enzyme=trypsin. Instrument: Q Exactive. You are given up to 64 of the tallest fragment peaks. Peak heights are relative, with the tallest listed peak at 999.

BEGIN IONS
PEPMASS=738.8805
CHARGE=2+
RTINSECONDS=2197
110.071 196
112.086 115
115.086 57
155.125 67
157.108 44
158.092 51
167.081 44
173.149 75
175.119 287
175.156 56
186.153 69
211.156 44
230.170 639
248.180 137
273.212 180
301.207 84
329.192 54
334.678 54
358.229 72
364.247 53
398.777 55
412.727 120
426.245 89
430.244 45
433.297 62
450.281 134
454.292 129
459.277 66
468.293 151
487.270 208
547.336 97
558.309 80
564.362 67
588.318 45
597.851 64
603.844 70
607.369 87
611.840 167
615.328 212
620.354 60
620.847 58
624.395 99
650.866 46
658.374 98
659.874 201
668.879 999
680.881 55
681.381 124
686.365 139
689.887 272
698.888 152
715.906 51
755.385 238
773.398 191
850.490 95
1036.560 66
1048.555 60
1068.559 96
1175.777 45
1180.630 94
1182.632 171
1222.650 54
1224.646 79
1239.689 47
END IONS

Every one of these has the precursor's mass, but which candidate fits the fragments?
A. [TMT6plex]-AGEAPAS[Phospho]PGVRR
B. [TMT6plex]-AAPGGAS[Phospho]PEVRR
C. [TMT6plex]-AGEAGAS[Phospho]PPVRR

Answer: C
In terms of matched b and y ions, the counts are 5 for A, 2 for B and 8 for C.

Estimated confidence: 99%
Interpreted peaks: 112.086: imm(R-NH3), 157.108: y1-H2O, 158.092: y1-NH3, 175.119: y1, 230.170: intact tag, 273.212: a1, 301.207: b1, 358.229: b2, 450.281: PPVR internal, 459.277: a3, 487.270: b3, 558.309: b4, 607.369: y5-NH3, 615.328: b5, 624.395: y5, 658.374: a6, 686.365: b6, 689.887: precursor-H3PO4 2+, 755.385: b7-H3PO4, 1048.555: b10-H3PO4